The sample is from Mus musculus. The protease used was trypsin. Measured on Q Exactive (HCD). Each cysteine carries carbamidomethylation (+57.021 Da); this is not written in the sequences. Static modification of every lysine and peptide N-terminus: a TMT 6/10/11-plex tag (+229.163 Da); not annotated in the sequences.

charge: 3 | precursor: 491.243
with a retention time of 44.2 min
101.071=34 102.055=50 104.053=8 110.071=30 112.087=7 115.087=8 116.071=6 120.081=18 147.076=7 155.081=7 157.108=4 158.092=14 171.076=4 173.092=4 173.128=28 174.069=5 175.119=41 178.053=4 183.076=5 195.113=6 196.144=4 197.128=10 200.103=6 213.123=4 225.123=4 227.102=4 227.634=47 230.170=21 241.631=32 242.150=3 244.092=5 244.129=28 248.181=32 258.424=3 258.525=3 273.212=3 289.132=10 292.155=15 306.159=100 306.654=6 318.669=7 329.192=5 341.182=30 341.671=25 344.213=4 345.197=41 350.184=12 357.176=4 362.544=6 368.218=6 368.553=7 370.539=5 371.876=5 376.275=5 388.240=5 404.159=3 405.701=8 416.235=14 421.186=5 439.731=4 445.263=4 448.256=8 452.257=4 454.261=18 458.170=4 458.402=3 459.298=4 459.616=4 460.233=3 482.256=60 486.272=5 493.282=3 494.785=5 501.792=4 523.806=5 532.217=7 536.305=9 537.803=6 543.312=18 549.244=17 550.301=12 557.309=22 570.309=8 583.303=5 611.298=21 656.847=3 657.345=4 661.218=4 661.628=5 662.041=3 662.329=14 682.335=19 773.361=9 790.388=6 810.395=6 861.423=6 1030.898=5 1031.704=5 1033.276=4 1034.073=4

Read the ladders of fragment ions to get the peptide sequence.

The neutral mass calculated from the precursor m/z 491.243 and charge 3+ is 1470.707 Da.

y series from the C-terminal end, starting value H2O + H+ (19.018):
y1 175.119: +156.101 = R
y2 306.159: +131.040 = M
y3 421.186: +115.027 = D
y4 549.244: +128.058 = Q
y5 662.329: +113.085 = L/I
y6 790.388: +128.059 = Q
y7 861.423: +71.035 = A
Subtract the last y ion from the whole peptide (MH+): 610.29 = a gap (residues unknown)

The b ladder begins at 1.007 (a proton) and is read from the N-terminus:
b1 345.197: +344.190 = maybe D, after taking off the terminal +229.16
b2 482.256: +137.059 = H
b3 611.298: +129.042 = E
b4 682.335: +71.037 = A
b5 810.395: +128.060 = Q

Partial sequence: [gap 344.190]HEAQLQDMR. L is written for L/I.

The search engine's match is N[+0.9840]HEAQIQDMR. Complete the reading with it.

- [+229.1629]-N[+0.9840]: calculated 344.190, observed 344.190
The peptide's calculated mass is 1470.709 Da.

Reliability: 0.99
Identified fragments:
ion	m/z
y1+	175.119
y2+	306.159
y3+	421.186
y4+	549.244
y5+	662.329
y6+	790.388
y7+	861.423
b1+	345.197
b2+	482.256
b2++	241.631
b3+	611.298
b4+	682.335
b4++	341.671
b5+	810.395
b5++	405.701
y1-H2O+	157.108
y1-NH3+	158.092
y2-NH3+	289.132
y3-NH3+	404.159
y4-NH3+	532.217
y6-NH3+	773.361
a2+	454.261
a3+	583.303
int AQ	200.103
int QI	242.150
int QD	244.092
int IQD	357.176
Imm-Q	101.071
Imm-E	102.055
Imm-M	104.053
Imm-H	110.071
Imm-R-NH3	112.087
cleaved tag	230.170